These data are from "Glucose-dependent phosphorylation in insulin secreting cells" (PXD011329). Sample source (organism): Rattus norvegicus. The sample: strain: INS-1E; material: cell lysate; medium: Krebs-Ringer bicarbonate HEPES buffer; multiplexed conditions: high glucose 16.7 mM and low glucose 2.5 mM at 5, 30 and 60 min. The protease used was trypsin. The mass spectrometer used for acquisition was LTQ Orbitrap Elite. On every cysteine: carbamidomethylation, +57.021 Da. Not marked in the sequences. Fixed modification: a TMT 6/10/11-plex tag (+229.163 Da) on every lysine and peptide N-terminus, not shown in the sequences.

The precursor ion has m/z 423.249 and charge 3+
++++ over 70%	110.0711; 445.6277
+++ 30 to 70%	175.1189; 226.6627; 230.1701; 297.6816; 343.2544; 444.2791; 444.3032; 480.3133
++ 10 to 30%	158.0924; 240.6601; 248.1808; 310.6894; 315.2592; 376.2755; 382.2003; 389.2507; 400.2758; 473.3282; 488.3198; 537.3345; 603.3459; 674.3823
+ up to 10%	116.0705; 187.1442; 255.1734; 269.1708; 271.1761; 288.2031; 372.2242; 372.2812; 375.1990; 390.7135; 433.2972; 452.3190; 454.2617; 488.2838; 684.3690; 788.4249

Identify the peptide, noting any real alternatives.
IHNADVTLR [99%]

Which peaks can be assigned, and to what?
110.07: Imm-H; 158.09: y1-NH3; 175.12: y1; 230.17: cleaved tag; 240.66: b2++; 271.18: y2-NH3; 288.20: y2; 297.68: b3++; 315.26: a1; 343.25: b1; 372.22: y3-NH3; 382.20: b5-NH3++; 389.25: y3; 390.71: b5++; 452.32: a2; 480.31: b2; 488.32: y4; 603.35: y5; 674.38: y6; 788.42: y7

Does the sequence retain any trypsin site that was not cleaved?
No.

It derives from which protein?
Developmentally-regulated GTP-binding protein 1 (Drg1, Q5I0F0), residues 214 to 222.